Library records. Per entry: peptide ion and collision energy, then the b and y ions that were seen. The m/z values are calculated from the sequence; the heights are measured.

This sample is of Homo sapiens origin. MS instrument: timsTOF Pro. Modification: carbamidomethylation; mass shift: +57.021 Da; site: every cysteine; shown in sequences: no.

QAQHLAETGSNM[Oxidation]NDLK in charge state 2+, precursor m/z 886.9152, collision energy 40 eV
'260.197','62' (y2)
'465.220','76' (b4)
'489.267','59' (y4)
'578.305','74' (b5)
'649.342','27' (b6)
'778.384','33' (b7)
'879.432','85' (b8)
'894.399','27' (y8)
'936.453','39' (b9)
'995.446','84' (y9)
'1023.485','100' (b10)
'1124.489','30' (y10)
'1195.526','38' (y11)
'1284.564','12' (b12)
'1308.610','55' (y12)
'1513.634','31' (b14)

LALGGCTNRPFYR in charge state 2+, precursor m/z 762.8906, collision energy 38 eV
'185.128','59' (b2)
'572.286','10' (b6)
'582.303','100' (y4)
'852.448','20' (y6)
'943.478','45' (b9)
'953.495','8' (y7)
'1170.547','22' (y9)
'1350.662','30' (b12)

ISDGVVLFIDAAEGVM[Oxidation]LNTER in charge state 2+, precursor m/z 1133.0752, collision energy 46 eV
'304.162','13' (y2)
'373.172','10' (b4)
'405.209','10' (y3)
'472.240','36' (b5)
'519.252','19' (y4)
'571.309','100' (b6)
'632.336','26' (y5)
'684.393','47' (b7)
'779.372','15' (y6)
'831.461','18' (b8)
'878.440','7' (y7)
'935.461','22' (y8)
'944.545','13' (b9)
'1059.572','16' (b10)
'1064.504','20' (y9)
'1130.609','19' (b11)
'1135.541','4' (y10)
'1201.646','7' (b12)
'1206.578','20' (y11)
'1321.605','18' (y12)
'1330.689','9' (b13)
'1434.689','15' (y13)
'1486.779','5' (b15)
'1581.758','14' (y14)

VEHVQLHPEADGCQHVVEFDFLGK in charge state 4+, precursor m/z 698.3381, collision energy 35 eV
'317.218','39' (y3)
'366.177','91' (b3)
'464.287','51' (y4)
'465.246','74' (b4)
'535.275','28' (b9++)
'579.314','55' (y5)
'593.304','52' (b5)
'595.814','63' (y10++)
'628.307','72' (b11++)
'706.388','15' (b6)
'726.382','43' (y6)
'855.425','45' (y7)
'861.401','100' (y15++)
'954.493','61' (y8)
'968.460','74' (b17++)
'974.449','13' (y17++)
'1164.029','77' (b20++)
'1190.620','50' (y10)

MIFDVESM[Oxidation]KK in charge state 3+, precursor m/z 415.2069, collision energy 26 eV
'275.208','42' (y2)
'369.197','52' (y6++)
'422.243','32' (y3)
'426.710','100' (y7++)
'500.244','50' (y8++)
'507.227','38' (b4)
'509.275','45' (y4)
'606.296','52' (b5)
'638.318','53' (y5)
'735.338','43' (b6)
'737.386','40' (y6)
'852.413','51' (y7)
'999.482','36' (y8)